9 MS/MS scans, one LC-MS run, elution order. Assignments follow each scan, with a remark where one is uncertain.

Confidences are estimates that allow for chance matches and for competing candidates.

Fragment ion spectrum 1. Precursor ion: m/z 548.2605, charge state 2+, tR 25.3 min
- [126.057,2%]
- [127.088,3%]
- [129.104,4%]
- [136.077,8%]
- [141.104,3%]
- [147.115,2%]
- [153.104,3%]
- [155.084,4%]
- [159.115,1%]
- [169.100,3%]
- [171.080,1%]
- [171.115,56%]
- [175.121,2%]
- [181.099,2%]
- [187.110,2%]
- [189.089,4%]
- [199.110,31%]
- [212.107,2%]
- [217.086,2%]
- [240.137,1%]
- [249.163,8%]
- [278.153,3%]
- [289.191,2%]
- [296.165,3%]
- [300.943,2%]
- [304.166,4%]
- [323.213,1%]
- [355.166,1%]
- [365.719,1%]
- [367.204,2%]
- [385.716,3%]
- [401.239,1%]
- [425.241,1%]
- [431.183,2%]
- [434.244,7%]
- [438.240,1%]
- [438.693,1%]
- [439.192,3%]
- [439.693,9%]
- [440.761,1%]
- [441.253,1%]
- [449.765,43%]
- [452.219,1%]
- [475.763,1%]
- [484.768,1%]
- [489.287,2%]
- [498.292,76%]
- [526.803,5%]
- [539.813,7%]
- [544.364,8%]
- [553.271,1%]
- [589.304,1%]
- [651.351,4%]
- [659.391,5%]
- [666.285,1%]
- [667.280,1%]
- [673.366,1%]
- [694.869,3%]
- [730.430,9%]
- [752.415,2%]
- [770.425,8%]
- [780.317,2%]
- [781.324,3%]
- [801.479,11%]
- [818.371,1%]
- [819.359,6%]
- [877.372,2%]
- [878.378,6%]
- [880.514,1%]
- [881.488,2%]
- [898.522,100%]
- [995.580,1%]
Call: not identified

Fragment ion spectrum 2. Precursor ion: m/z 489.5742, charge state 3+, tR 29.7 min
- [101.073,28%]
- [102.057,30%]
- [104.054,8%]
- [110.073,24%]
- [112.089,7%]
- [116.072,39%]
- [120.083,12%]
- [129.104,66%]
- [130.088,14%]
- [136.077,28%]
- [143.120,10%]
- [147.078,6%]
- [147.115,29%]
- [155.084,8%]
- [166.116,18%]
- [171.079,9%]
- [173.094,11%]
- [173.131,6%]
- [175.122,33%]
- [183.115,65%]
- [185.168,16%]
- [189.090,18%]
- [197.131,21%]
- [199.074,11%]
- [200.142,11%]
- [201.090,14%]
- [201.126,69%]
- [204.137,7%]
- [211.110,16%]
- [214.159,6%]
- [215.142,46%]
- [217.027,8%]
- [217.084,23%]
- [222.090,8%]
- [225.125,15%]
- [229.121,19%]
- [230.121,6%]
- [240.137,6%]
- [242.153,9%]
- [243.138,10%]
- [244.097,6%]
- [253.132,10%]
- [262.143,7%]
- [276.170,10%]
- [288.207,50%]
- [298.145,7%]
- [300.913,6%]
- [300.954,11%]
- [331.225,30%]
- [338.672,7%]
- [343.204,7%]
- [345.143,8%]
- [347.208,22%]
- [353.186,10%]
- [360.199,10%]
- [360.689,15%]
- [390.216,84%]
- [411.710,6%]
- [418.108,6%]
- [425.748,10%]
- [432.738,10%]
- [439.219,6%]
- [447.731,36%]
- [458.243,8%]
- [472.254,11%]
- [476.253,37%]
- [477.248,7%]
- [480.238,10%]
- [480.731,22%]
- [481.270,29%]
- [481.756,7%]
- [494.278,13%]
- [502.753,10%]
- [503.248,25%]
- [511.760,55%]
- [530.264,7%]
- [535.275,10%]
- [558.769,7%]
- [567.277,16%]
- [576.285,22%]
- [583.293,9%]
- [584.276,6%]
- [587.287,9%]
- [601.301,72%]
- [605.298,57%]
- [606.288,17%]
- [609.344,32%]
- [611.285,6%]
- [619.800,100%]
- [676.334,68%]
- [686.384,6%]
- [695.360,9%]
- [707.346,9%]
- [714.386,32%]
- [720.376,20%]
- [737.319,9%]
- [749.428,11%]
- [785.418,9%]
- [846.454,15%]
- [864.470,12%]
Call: EVSEQN(deam)GYIDRR 99%
Formula: C60H95N19O24
Calculated monoisotopic mass: 1465.6797 Da
Share of listed intensity explained: 33%
Cleavages seen: 7 of 11
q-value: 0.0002
Stretches of unproven order: E1-V2, G7-D10
Ions assigned: {"y(1)": 175.122, "y(2)": 331.225, "y(2)^2": 166.116, "y(6)^2": 390.216, "y(7)^2": 447.731, "y(8)^2": 511.760, "y(9)^2": 576.285, "y(10)^2": 619.800, "b(2)": 229.121, "y(7)-NH3^2": 439.219, "y(8)-H2O^2": 502.753, "y(8)-NH3^2": 503.248, "y(9)-H2O^2": 567.277, "y(10)-NH3^2": 611.285, "b(2)-H2O": 211.110, "b(3)-H2O": 298.145, "a(1)": 102.057, "a(2)": 201.126, "int SEQ": 345.143, "imm. Q": 101.073, "imm. R-NH3": 112.089, "imm. Y": 136.077}

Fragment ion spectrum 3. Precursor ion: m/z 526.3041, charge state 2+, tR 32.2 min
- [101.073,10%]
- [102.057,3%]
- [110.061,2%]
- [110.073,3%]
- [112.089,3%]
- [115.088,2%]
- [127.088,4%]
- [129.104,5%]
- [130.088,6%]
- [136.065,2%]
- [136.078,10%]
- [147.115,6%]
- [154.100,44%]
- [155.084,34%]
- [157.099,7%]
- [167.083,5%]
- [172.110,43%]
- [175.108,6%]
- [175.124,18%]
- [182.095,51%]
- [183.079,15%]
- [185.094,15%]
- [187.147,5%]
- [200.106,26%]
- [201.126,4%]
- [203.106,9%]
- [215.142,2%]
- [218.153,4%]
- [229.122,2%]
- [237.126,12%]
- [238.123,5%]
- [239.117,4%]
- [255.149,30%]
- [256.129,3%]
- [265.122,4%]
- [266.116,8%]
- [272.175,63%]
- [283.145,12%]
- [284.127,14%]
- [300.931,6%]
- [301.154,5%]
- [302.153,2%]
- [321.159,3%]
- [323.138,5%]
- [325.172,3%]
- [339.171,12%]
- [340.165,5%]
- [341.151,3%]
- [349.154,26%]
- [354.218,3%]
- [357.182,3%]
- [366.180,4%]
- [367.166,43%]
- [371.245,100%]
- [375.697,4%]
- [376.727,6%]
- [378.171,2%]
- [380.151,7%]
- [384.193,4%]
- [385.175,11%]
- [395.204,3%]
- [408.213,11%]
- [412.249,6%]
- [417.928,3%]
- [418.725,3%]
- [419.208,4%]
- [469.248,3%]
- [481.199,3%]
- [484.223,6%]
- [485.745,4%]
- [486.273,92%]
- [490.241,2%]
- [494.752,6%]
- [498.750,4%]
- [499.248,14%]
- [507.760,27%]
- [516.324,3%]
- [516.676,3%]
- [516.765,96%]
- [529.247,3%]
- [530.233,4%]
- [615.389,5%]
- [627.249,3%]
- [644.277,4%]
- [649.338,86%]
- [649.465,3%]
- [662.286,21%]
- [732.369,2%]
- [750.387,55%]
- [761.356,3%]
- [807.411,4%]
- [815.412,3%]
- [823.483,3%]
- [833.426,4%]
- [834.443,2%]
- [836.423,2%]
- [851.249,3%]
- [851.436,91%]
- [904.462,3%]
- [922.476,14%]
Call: EVAHVANLAK 40%
Ions assigned: {"y(1)": 147.115, "y(2)": 218.153, "y(5)": 516.324, "y(6)": 615.389, "y(7)^2": 376.727, "y(8)": 823.483, "y(8)^2": 412.249, "b(2)": 229.122, "b(8)": 834.443, "y(1)-H2O": 129.104, "y(1)-NH3": 130.088, "b(4)-H2O": 419.208, "a(1)": 102.057, "a(2)": 201.126, "imm. H": 110.073}

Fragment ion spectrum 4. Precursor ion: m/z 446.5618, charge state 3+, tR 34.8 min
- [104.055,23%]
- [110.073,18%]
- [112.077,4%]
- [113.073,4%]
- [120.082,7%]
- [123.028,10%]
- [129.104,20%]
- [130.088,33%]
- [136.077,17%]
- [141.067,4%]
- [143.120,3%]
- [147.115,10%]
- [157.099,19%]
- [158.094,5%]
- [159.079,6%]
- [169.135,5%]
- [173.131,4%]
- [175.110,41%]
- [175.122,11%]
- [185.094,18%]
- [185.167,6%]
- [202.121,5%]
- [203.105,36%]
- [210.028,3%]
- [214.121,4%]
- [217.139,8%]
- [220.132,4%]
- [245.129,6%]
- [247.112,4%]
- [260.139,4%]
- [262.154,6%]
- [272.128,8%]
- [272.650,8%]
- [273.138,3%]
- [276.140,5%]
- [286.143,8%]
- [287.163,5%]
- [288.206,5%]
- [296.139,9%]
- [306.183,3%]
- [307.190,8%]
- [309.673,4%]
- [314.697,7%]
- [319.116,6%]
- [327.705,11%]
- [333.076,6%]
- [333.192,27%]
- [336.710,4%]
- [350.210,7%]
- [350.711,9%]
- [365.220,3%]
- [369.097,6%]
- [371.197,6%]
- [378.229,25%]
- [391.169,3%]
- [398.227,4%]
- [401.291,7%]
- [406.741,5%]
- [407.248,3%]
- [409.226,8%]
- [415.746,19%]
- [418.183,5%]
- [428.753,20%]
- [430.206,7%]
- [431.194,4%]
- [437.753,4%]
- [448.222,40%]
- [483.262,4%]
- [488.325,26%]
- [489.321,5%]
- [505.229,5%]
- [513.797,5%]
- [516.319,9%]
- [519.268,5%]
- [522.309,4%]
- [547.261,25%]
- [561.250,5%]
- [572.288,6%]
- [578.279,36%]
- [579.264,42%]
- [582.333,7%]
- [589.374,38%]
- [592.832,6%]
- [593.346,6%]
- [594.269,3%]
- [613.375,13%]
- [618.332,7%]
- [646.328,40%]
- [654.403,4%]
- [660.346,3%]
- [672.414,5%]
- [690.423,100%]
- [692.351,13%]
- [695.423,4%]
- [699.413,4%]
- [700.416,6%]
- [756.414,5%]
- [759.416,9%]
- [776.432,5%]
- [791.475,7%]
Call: M(ox)KDGVVIMN(deam)ASR 99%
Formula: C54H96N16O19S2
Calculated monoisotopic mass: 1336.6479 Da
Share of listed intensity explained: 28%
Cleavages seen: 9 of 11
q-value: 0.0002
Stretches of unproven order: M1-K2, G4-V5
Ions assigned: {"y(1)": 175.122, "y(2)": 262.154, "y(3)": 333.192, "y(4)": 448.222, "y(5)": 579.264, "y(6)": 692.351, "b(2)": 276.140, "b(3)": 391.169, "b(5)": 547.261, "b(6)": 646.328, "b(7)": 759.416, "y(1)-NH3": 158.094, "y(2)-NH3": 245.129, "y(4)-H2O": 430.206, "y(4)-NH3": 431.194, "y(5)-H2O": 561.250, "b(5)-CH4SO": 483.262, "b(6)-CH4SO": 582.333, "a(5)": 519.268, "a(6)": 618.332, "int DGV": 272.128, "int DGVV": 371.197, "imm. M": 104.055}

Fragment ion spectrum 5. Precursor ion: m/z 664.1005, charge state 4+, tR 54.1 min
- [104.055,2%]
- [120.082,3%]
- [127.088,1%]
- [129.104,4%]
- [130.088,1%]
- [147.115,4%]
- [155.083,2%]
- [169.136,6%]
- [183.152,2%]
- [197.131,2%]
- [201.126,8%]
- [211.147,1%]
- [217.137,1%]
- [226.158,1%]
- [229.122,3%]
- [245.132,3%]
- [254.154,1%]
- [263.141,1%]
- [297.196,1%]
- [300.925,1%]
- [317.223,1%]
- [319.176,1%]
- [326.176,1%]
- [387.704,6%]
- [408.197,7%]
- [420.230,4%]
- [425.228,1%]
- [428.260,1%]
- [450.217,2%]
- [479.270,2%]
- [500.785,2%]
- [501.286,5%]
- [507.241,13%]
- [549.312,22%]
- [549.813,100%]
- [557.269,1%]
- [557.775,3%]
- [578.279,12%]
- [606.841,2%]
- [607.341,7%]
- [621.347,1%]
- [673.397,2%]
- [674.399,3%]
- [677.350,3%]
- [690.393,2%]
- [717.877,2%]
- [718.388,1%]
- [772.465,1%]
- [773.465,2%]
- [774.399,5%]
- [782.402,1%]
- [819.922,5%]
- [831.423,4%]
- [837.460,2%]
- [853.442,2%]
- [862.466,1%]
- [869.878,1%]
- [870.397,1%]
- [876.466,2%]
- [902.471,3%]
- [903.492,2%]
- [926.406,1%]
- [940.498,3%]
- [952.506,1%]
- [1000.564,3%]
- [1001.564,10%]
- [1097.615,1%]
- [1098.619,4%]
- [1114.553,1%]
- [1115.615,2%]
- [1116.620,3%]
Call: KIADYVFKPN(deam)AEGFGIAGPVAGMSGR 80%
Ions assigned: {"y(3)": 319.176, "y(4)": 450.217, "y(5)": 507.241, "y(6)": 578.279, "y(7)": 677.350, "y(8)": 774.399, "y(8)^2": 387.704, "y(9)": 831.423, "y(10)": 902.471, "b(4)": 428.260, "b(6)": 690.393, "b(7)": 837.460, "b(13)^2": 717.877, "b(15)^2": 819.922, "b(16)^2": 876.466, "b(18)^2": 940.498, "b(14)-H2O^2": 782.402, "int GPV": 254.154, "imm. M": 104.055, "imm. F": 120.082}

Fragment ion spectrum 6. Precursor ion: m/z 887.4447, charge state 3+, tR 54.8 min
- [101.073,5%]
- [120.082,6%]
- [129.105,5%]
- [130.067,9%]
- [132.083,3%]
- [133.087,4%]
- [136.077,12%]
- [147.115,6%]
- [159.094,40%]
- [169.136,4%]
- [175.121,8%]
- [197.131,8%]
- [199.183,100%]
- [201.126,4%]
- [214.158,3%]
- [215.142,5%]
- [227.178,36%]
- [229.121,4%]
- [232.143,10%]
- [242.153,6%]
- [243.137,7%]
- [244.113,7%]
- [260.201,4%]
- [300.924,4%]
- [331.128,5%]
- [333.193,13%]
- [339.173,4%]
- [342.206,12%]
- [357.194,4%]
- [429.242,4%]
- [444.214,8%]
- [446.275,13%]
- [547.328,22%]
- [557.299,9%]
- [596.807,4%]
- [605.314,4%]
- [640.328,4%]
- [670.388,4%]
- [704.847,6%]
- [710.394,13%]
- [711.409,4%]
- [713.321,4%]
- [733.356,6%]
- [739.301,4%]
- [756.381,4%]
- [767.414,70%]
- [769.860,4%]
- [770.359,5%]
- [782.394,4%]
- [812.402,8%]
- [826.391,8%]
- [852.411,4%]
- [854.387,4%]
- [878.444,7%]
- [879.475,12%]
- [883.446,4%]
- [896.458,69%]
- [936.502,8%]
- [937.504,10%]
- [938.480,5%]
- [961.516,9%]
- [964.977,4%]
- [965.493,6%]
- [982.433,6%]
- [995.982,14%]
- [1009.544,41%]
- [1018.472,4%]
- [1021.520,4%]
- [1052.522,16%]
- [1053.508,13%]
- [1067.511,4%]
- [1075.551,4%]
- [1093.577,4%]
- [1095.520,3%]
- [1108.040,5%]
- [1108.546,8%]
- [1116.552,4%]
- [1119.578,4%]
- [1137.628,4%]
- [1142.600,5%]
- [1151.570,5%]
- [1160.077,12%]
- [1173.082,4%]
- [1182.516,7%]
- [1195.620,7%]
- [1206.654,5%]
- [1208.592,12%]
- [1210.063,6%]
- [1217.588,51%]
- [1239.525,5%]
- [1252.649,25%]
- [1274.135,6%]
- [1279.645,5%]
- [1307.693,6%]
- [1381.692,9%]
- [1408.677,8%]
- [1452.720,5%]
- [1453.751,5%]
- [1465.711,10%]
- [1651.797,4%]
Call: IIDSQLSEH(cam)QAEGWLEGYTLTGR 65%; alternatively IIDSQLSE(cam)HQAEGWLEGYTLTGR 5%
The fragments leave the site open.
Ions assigned, taking the likeliest candidate: {"y(1)": 175.121, "y(2)": 232.143, "y(3)": 333.193, "y(4)": 446.275, "y(5)": 547.328, "y(6)": 710.394, "y(7)": 767.414, "y(8)": 896.458, "y(9)": 1009.544, "y(10)": 1195.620, "y(11)": 1252.649, "y(12)": 1381.692, "y(13)": 1452.720, "y(17)^2": 995.982, "y(18)^2": 1052.522, "y(19)^2": 1116.552, "y(20)^2": 1160.077, "y(21)^2": 1217.588, "y(22)^2": 1274.135, "b(2)": 227.178, "b(3)": 342.206, "b(4)": 429.242, "b(5)": 557.299, "b(6)": 670.388, "b(10)": 1208.592, "b(11)": 1279.645, "b(11)^2": 640.328, "b(12)": 1408.677, "b(12)^2": 704.847, "b(13)": 1465.711, "b(13)^2": 733.356, "b(14)": 1651.797, "b(14)^2": 826.391, "b(19)^2": 1108.040, "y(8)-H2O": 878.444, "y(14)-NH3^2": 782.394, "a(2)": 199.183, "int TL-H2O": 197.131, "int LS": 201.126, "int QL-CO": 214.158, "int TL": 215.142, "int ID": 229.121, "int QL": 242.153, "int LE": 243.137, "int GW": 244.113, "int DSQ": 331.128, "int GWL": 357.194, "int IDSQ": 444.214, "imm. Q": 101.073, "imm. Y": 136.077, "imm. W": 159.094, "b(19)^2 M+1": 1108.546}

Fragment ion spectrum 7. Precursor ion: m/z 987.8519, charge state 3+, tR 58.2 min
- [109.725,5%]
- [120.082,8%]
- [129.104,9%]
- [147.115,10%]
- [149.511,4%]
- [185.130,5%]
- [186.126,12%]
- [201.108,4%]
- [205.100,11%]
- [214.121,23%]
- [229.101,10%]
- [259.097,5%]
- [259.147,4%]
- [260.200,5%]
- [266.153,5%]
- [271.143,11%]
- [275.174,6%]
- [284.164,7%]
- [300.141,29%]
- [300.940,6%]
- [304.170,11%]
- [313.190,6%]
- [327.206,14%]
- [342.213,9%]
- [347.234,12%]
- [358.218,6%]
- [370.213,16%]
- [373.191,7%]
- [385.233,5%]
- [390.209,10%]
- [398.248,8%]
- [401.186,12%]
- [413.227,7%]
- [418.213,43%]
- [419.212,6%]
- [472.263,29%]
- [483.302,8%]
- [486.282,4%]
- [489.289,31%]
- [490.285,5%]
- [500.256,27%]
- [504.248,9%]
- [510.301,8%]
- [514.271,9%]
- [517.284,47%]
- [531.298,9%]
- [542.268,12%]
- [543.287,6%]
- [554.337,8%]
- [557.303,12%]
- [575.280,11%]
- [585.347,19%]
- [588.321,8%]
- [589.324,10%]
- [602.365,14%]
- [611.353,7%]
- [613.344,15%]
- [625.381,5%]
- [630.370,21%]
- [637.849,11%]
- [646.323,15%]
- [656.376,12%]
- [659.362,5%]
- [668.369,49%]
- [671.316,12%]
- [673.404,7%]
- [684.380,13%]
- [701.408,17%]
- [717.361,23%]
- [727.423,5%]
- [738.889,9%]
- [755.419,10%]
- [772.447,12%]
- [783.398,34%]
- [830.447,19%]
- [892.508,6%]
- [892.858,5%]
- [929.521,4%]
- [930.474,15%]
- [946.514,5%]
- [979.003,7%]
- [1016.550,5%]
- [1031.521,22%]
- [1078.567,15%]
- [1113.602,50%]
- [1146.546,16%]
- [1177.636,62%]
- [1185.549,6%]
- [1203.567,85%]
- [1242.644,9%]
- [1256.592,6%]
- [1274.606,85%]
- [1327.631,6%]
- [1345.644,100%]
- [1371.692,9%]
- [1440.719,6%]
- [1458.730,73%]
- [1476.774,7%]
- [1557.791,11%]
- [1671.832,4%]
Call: DIIIDAHSVNVPMAIEEPSVIAAANN(deam)GAK isolated at M+1 40%
Ions assigned: {"y(1)": 147.115, "y(3)": 275.174, "y(5)": 504.248, "y(6)": 575.280, "y(7)": 646.323, "y(8)": 717.361, "y(9)": 830.447, "y(10)": 929.521, "y(11)": 1016.550, "y(12)": 1113.602, "y(12)^2": 557.303, "y(13)": 1242.644, "y(14)": 1371.692, "b(10)": 1078.567, "b(11)": 1177.636, "b(11)^2": 589.324, "b(12)^2": 637.849, "b(14)": 1476.774, "b(14)^2": 738.889, "y(1)-H2O": 129.104, "b(9)-H2O": 946.514, "int AAA": 214.121, "int PSV-H2O": 266.153, "int PSV": 284.164, "int PMA": 300.141, "int VNV": 313.190, "int IAAA": 327.206, "int PMAI": 413.227, "int PMAIE": 542.268, "int PMAIEE": 671.316}

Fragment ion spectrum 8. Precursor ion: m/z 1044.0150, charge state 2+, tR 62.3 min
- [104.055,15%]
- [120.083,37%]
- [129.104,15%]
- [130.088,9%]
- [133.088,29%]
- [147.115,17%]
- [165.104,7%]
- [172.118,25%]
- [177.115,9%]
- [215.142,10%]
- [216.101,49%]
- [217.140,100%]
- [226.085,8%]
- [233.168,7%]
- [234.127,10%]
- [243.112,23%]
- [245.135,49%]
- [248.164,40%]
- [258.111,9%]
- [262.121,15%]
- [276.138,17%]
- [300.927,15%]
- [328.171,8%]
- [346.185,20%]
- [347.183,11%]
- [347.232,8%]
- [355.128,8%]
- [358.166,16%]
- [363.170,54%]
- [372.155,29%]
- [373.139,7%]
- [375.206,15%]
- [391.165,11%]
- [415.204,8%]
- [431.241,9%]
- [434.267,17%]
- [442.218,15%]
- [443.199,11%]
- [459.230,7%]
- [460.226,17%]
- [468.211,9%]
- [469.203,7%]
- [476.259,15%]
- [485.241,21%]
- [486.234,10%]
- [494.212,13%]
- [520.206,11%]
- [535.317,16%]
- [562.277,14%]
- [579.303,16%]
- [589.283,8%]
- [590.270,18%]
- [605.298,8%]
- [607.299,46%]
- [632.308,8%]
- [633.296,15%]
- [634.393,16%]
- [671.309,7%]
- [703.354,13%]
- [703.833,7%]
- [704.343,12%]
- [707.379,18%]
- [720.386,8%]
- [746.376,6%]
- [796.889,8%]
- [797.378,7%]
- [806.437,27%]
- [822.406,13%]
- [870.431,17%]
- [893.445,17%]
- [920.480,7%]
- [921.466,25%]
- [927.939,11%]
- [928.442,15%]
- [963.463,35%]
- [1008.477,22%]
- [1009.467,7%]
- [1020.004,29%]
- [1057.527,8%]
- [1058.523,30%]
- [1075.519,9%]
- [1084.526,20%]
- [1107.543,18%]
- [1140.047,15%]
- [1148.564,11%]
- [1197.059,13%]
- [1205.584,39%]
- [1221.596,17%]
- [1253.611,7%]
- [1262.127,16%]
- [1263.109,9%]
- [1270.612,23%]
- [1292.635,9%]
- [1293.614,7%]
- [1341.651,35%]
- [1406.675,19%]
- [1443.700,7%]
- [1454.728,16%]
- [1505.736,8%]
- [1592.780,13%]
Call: FQDELIAYVDAN(deam)ANDLFK 95%
Formula: C95H139N21O32
Calculated monoisotopic mass: 2085.9895 Da
Share of listed intensity explained: 27%
Cleavages seen: 12 of 17
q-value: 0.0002
Stretches of unproven order: F1-Q2, A13-F17
Ions assigned: {"y(1)": 147.115, "y(6)": 707.379, "y(7)": 822.406, "y(8)": 893.445, "y(9)": 1008.477, "y(10)": 1107.543, "y(11)": 1270.612, "y(12)": 1341.651, "y(13)": 1454.728, "b(2)": 276.138, "b(3)": 391.165, "b(4)": 520.206, "b(5)": 633.296, "b(6)": 746.376, "y(1)-H2O": 129.104, "y(1)-NH3": 130.088, "b(8)-NH3": 963.463, "a(3)": 363.170, "a(5)": 605.298, "int AN(deam)A": 258.111, "int QDE-H2O": 355.128, "int DEL": 358.166, "int AN(deam)AN": 372.155, "int QDE": 373.139, "imm. F": 120.083}

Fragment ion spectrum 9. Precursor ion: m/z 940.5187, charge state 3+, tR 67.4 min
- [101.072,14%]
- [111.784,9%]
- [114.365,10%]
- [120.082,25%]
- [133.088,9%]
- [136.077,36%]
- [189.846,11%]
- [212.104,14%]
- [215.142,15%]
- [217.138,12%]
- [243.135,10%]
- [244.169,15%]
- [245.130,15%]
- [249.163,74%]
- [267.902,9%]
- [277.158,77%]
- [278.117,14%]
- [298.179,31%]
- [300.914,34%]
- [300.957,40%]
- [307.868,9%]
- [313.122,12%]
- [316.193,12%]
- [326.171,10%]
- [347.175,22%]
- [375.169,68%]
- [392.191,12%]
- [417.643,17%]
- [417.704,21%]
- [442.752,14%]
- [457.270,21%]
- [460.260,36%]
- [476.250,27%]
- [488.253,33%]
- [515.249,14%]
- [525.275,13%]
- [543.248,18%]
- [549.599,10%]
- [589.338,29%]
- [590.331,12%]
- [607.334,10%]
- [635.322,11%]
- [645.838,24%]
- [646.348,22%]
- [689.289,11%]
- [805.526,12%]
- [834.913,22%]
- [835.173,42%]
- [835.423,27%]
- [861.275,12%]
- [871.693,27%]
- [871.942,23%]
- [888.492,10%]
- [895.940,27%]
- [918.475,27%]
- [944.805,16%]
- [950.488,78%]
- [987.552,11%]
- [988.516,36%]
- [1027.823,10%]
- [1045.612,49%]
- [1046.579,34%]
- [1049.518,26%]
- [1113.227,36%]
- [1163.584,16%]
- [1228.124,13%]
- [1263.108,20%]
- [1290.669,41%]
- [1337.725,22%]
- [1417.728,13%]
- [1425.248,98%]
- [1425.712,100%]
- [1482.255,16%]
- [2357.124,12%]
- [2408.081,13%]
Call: ITTLPLAIGGLM(ox)SDQPFQDTILTNNK isolated at M+2 60%
Ions assigned: {"y(4)": 476.250, "y(5)": 589.338, "y(8)": 918.475, "y(11)": 1290.669, "y(11)^2": 645.838, "b(2)": 215.142, "b(3)": 316.193, "b(3)-H2O": 298.179, "b(8)-H2O": 805.526, "imm. Q": 101.072, "imm. F": 120.082}

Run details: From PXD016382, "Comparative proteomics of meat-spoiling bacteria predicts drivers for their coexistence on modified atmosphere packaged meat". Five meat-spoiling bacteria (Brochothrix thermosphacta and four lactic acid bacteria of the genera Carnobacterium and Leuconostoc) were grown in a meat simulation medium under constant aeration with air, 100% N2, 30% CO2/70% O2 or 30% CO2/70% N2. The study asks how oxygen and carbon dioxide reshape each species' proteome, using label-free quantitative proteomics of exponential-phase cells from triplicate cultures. Recorded for this sample: material: bacterial cells; medium: meat simulation medium; time: exponential growth phase. Proteolysis: trypsin. Fragment spectra were generated by HCD and measured on Q Exactive HF-X.